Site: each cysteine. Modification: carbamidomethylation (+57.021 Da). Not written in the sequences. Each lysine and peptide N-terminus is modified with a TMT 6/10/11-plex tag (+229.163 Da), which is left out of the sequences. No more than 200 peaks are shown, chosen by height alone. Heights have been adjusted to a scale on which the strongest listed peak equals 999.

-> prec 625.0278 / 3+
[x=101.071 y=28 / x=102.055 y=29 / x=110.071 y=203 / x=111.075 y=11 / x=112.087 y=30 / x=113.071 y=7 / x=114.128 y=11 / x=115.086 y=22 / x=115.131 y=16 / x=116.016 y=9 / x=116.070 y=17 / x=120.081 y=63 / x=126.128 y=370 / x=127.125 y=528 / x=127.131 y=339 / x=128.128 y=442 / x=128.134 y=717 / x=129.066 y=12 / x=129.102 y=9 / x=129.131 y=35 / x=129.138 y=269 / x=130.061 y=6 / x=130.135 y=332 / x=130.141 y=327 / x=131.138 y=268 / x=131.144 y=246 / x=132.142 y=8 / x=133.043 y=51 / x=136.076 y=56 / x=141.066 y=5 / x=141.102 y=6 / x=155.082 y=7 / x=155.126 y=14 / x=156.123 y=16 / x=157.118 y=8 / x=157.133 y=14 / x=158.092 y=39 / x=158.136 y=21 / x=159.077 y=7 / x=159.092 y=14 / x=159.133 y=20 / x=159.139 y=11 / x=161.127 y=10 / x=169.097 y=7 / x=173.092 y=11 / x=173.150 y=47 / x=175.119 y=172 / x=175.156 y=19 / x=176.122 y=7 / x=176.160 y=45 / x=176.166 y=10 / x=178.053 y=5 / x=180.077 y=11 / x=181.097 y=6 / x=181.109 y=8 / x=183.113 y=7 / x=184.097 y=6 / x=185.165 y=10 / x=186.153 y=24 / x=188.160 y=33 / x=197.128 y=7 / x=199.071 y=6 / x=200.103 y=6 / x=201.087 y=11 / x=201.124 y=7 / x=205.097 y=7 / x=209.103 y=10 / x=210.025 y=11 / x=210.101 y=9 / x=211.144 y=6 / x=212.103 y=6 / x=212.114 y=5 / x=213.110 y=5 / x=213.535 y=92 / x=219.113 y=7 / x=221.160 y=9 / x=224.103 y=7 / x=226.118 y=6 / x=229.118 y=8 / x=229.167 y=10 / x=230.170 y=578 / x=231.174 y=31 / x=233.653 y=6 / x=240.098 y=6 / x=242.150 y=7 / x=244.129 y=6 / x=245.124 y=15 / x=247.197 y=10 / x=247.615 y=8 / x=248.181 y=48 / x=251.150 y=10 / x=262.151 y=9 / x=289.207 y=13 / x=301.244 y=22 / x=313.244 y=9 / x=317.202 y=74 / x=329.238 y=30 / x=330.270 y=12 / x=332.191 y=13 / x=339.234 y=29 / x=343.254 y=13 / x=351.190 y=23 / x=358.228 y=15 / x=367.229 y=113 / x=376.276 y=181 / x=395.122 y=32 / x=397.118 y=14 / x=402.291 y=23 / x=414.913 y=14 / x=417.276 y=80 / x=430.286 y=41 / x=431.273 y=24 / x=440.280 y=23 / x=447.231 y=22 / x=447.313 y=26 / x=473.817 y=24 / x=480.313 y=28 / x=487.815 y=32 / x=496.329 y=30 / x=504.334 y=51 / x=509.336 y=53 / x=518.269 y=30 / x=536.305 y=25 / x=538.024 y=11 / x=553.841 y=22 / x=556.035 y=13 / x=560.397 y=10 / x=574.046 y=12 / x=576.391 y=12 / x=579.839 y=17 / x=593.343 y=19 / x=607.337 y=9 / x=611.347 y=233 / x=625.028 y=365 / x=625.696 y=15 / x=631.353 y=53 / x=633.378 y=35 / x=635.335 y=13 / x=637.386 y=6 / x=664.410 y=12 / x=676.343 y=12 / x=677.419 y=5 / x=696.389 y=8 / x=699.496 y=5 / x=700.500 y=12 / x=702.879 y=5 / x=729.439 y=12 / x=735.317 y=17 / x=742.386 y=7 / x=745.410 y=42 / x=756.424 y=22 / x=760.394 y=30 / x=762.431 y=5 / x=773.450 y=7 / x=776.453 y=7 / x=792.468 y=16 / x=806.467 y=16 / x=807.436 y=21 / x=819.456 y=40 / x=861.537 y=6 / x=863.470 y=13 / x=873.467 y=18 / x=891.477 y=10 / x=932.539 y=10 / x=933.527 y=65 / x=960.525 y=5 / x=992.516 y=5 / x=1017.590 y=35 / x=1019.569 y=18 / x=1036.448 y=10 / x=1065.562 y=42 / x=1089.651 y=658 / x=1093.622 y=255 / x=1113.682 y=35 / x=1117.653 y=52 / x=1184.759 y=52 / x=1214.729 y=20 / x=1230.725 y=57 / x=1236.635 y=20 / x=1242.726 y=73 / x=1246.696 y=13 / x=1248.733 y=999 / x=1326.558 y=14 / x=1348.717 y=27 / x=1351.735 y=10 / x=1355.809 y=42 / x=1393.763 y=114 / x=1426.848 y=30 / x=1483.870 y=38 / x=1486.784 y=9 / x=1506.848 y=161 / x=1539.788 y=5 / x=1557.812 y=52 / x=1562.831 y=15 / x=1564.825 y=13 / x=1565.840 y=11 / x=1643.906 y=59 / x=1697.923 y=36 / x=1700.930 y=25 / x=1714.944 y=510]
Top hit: HLFEKELAGQSR, very strong
PTMs: only the fixed ones
Formula: C78[13C]8H139N21[15N]2O23
Calculated mass: 1872.0623 Da
Precursor mass error: -0.4 ppm
Intensity explained: 54%
Organism: Homo sapiens
Marked peaks: 101.07: imm Q, 102.06: imm E, 110.07: imm H, 111.08: imm H M+1, 112.09: imm R-17, 120.08: imm F, 126.13: tag reporter, 127.13: tag reporter, 127.13: tag reporter, 128.13: tag reporter, 128.13: tag reporter, 129.13: tag reporter, 129.14: tag reporter, 130.14: tag reporter, 130.14: tag reporter, 131.14: tag reporter, 131.14: tag reporter, 132.14: tag reporter M+1, 158.09: y1-17, 175.12: y1, 176.12: y1 M+1, 230.17: cleaved tag, 231.17: cleaved tag M+1, 242.15: int. LAG, 245.12: y2-17, 262.15: y2, 339.23: a1, 367.23: b1, 447.23: y4, 480.31: b2, 518.27: y5, 625.03: precursor^3, 631.35: y6, 729.44: int. EKEL, 742.39: y7-18, 745.41: y11-17^2, 756.42: b4, 760.39: y7, 806.47: b10^2, 1113.68: b5, 1117.65: y8, 1214.73: a6, 1242.73: b6, 1246.70: y9, 1355.81: b7, 1393.76: y10, 1426.85: b8, 1483.87: b9, 1506.85: y11

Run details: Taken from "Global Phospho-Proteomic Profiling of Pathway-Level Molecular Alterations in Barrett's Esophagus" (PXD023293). This sample is of Homo sapiens origin. The sample: material: esophageal biopsy; multiplexed: Barrett's esophagus, paired adjacent normal and non-Barrett's control biopsies. Cleaved with trypsin. The measurements were made on Q Exactive HF-X. Peaks come from MaxQuant's processed lists, in which most multiply charged fragments are given as 1+.